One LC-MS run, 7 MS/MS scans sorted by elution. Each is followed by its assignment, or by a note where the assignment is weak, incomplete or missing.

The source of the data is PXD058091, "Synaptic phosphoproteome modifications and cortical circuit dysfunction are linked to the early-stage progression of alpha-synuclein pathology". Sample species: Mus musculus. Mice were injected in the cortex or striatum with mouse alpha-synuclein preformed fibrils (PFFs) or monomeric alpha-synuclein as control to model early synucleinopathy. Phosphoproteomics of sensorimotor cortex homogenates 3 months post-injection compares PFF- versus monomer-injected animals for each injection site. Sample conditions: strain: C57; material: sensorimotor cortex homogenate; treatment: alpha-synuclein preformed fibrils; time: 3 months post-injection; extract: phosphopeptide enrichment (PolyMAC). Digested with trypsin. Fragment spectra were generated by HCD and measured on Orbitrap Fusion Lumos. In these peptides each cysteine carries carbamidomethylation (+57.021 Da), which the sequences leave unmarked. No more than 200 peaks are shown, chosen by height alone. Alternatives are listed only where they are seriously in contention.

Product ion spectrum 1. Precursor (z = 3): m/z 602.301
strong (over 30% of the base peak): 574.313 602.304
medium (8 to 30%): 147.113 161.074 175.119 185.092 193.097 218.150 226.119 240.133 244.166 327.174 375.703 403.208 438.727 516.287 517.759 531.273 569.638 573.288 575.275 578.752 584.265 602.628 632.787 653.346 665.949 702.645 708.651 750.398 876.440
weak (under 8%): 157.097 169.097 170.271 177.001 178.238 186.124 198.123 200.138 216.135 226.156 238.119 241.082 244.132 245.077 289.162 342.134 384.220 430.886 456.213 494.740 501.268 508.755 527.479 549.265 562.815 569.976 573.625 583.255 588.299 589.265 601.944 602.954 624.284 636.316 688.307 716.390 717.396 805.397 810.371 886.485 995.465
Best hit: SPAEAKS(ph)PAAVKSPGEAK (0.85); or S(ph)PAEAKSPAAVKSPGEAK (0.05)
The fragments leave the site open.
Peak identities for the leading candidate:
* 147.113 = y1
* 157.097 = a2
* 185.092 = b2
* 200.138 = y2-H2O
* 218.150 = y2
* 238.119 = b3-H2O
* 456.213 = b5
* 501.268 = y5
* 569.638 = p-H3PO4+++
* 569.976 = p-H3PO4+++ isotope
* 573.288 = y17+++
* 573.625 = y17+++ isotope
* 588.299 = y6
* 716.390 = y7
* 717.396 = y7 isotope
* 886.485 = y9

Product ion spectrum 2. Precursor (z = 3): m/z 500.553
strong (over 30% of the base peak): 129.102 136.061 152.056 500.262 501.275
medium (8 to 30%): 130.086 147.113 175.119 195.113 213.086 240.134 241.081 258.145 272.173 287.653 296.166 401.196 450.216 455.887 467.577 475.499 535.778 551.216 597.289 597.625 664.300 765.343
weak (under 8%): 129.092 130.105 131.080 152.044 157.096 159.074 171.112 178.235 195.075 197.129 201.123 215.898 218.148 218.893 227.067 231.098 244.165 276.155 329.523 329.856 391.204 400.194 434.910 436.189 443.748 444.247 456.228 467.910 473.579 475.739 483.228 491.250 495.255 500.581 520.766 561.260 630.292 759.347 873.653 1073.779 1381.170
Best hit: KSAPSS(ph)PTLDCEK (0.55); or KSAPS(ph)SPTLDCEK (0.20); or KS(ph)APSSPTLDCEK (0.10)
The fragments leave the site open.
Peak identities for the leading candidate:
* 129.102 = y1-H2O
* 130.086 = y1-NH3
* 130.105 = y1-H2O isotope
* 147.113 = y1
* 258.145 = y2-H2O
* 276.155 = y2
* 436.189 = y3
* 551.216 = y4
* 664.300 = y5
* 765.343 = y6

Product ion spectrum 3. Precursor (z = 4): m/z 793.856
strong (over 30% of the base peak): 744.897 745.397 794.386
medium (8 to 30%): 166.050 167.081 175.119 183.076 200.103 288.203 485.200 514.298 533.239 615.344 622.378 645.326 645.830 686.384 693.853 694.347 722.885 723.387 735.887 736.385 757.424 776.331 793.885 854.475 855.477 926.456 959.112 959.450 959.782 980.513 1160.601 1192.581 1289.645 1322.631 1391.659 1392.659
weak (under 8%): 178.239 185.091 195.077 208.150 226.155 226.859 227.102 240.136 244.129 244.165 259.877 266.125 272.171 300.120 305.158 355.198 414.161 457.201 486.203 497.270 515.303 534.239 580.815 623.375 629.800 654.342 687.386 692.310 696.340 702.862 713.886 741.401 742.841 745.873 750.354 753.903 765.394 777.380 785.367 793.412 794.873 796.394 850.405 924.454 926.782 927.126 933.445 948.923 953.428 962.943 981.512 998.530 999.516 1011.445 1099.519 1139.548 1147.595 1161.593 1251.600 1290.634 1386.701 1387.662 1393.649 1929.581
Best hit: AQPSDNAPEKGNKS(ph)PSPPPDGS(ph)PAATPEIR (0.50); or AQPSDNAPEKGNKSPS(ph)PPPDGS(ph)PAATPEIR (0.35)
The fragments leave the site open.
Peak identities for the leading candidate:
* 175.119 = y1
* 183.076 = b2-NH3
* 200.103 = b2
* 240.136 = int. PAA
* 244.129 = int. AAT
* 288.203 = y2
* 300.120 = int. PSD
* 355.198 = int. PEK
* 414.161 = int. PSDN
* 485.200 = int. PSDNA
* 486.203 = int. PSDNA isotope
* 497.270 = y4-NH3
* 514.298 = y4
* 515.303 = y4 isotope
* 615.344 = y5
* 645.326 = y13-H3PO4++
* 645.830 = y13-H3PO4++ isotope
* 686.384 = y6
* 687.386 = y6 isotope
* 693.853 = y14-H3PO4++
* 742.841 = y14++
* 757.424 = y7
* 854.475 = y8
* 855.477 = y8 isotope
* 933.445 = y18-H3PO4++
* 980.513 = y10-H3PO4
* 981.512 = y10-H3PO4 isotope
* 1289.645 = y13-H3PO4
* 1386.701 = y14-H3PO4

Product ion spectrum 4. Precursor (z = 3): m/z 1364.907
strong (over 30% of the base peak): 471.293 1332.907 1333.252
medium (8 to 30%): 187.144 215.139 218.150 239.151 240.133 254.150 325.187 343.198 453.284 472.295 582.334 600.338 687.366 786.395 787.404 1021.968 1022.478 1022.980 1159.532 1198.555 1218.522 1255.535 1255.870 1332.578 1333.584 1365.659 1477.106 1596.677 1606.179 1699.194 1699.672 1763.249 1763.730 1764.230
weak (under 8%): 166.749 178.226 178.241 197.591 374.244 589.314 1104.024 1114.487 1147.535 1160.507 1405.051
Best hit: TLQKEADEEDS(ph)DEETSYPERSEQEEELESEPGVAK (0.30); or TLQKEADEEDSDEETS(ph)YPERSEQEEELESEPGVAK (0.25); or TLQKEADEEDSDEET(ph)SYPERSEQEEELESEPGVAK (0.15); or TLQKEADEEDSDEETSYPERS(ph)EQEEELESEPGVAK (0.10)
The fragments leave the site open.
Peak identities for the leading candidate:
* 187.144 = a2
* 215.139 = b2
* 218.150 = y2
* 254.150 = int. PGV
* 325.187 = b3-H2O
* 343.198 = b3
* 374.244 = y4
* 453.284 = b4-H2O
* 471.293 = b4
* 472.295 = b4 isotope
* 582.334 = b5-H2O
* 600.338 = b5
* 687.366 = y7
* 786.395 = b7
* 787.404 = b7 isotope
* 1021.968 = y18++
* 1022.478 = y18++ isotope
* 1022.980 = y18++ 2nd isotope
* 1159.532 = b10

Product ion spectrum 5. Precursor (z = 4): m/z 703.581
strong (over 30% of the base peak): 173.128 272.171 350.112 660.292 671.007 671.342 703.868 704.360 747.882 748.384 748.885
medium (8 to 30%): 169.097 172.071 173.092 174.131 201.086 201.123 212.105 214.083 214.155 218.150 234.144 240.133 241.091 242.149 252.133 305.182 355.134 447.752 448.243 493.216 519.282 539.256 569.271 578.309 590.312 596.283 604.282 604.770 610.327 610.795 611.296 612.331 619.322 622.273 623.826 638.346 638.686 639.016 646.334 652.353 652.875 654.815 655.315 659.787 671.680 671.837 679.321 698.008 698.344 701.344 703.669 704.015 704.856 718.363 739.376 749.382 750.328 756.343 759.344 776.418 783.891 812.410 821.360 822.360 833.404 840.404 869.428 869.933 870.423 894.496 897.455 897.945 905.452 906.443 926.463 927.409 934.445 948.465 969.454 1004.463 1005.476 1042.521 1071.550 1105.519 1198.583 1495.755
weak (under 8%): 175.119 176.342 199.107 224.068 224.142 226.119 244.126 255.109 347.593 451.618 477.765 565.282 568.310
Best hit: TVPAT(ph)PPRTGS(ph)PLTVATGNDQAATEAK (0.55); or TVPATPPRTGS(ph)PLT(ph)VATGNDQAATEAK (0.10); or TVPATPPRT(ph)GS(ph)PLTVATGNDQAATEAK (0.10); or TVPAT(ph)PPRT(ph)GSPLTVATGNDQAATEAK (0.05)
The fragments leave the site open.
Peak identities for the leading candidate:
* 173.128 = a2
* 174.131 = a2 isotope
* 201.123 = b2
* 218.150 = y2
* 448.243 = y4
* 519.282 = y5
* 590.312 = y6
* 701.344 = y7-NH3
* 718.363 = y7
* 833.404 = y8
* 1004.463 = y10
* 1105.519 = y11

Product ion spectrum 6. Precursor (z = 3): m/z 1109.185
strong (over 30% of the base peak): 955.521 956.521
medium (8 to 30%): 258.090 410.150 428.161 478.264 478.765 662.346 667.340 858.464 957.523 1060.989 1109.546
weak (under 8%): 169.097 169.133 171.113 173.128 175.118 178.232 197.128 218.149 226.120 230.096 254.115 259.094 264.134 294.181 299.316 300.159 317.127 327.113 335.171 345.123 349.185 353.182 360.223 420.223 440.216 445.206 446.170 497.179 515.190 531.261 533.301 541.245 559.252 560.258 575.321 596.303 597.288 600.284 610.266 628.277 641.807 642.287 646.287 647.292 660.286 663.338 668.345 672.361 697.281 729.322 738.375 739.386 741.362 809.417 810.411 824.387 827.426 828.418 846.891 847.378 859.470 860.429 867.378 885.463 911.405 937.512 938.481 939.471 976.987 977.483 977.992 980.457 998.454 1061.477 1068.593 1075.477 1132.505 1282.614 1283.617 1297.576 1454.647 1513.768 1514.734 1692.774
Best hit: ISPCSTLTSSTAS(ph)PPASSPCSTLPPVSTNAAAK (0.55); or ISPCSTLTS(ph)STASPPASSPCSTLPPVSTNAAAK (0.10); or ISPCSTLTSS(ph)TASPPASSPCSTLPPVSTNAAAK (0.10); or ISPCSTLTSST(ph)ASPPASSPCSTLPPVSTNAAAK (0.05)
The fragments leave the site open.
Peak identities for the leading candidate:
* 173.128 = a2
* 218.149 = y2
* 294.181 = int. PPV
* 327.113 = int. SPC-H2O
* 345.123 = int. SPC
* 353.182 = int. PPAS
* 360.223 = y4
* 440.216 = int. PPASS
* 446.170 = int. PCST
* 478.264 = y10++
* 478.765 = y10++ isotope
* 559.252 = int. PCSTL
* 560.258 = int. PCSTL isotope
* 575.321 = y6
* 596.303 = int. PPVSTN
* 628.277 = b6-H2O
* 646.287 = b6
* 647.292 = b6 isotope
* 662.346 = y7
* 741.362 = b7-H2O
* 858.464 = y9
* 859.470 = y9 isotope
* 937.512 = y10-H2O
* 955.521 = y10
* 956.521 = y10 isotope
* 957.523 = y10 2nd isotope
* 976.987 = y20++
* 977.483 = y20++ isotope
* 977.992 = y20++ 2nd isotope
* 1068.593 = y11
* 1513.768 = y15

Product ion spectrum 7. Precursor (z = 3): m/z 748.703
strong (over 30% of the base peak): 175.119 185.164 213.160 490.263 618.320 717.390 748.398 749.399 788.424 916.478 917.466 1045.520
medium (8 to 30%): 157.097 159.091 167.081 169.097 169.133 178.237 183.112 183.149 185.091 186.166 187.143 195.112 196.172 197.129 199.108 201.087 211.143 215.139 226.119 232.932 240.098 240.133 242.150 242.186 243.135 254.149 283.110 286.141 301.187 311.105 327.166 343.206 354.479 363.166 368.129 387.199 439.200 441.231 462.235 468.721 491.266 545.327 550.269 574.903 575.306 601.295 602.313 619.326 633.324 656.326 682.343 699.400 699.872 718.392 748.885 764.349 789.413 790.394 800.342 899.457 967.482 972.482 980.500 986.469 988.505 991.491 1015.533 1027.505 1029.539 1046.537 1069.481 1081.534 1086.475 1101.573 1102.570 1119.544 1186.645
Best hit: VLTNFKS(ph)SEIEQAVQSLDR (0.45); or VLTNFKSS(ph)EIEQAVQSLDR (0.30); or VLT(ph)NFKSSEIEQAVQSLDR (0.25)
The fragments leave the site open.
Peak identities for the leading candidate:
* 175.119 = y1
* 185.164 = a2
* 186.166 = a2 isotope
* 187.143 = int. LT-CO
* 197.129 = int. LT-H2O
* 213.160 = b2
* 215.139 = int. LT
* 243.135 = int. EI
* 343.206 = b6-H2O++
* 363.166 = int. TNF
* 490.263 = y4
* 491.266 = y4 isotope
* 601.295 = y5-NH3
* 618.320 = y5
* 619.326 = y5 isotope
* 717.390 = y6
* 718.392 = y6 isotope
* 764.349 = b13++
* 788.424 = y7
* 899.457 = y8-NH3
* 916.478 = y8
* 967.482 = y17-H3PO4++
* 988.505 = b9-H3PO4
* 1027.505 = y9-H2O
* 1045.520 = y9
* 1086.475 = b9
* 1101.573 = b10-H3PO4
* 1102.570 = b10-H3PO4 isotope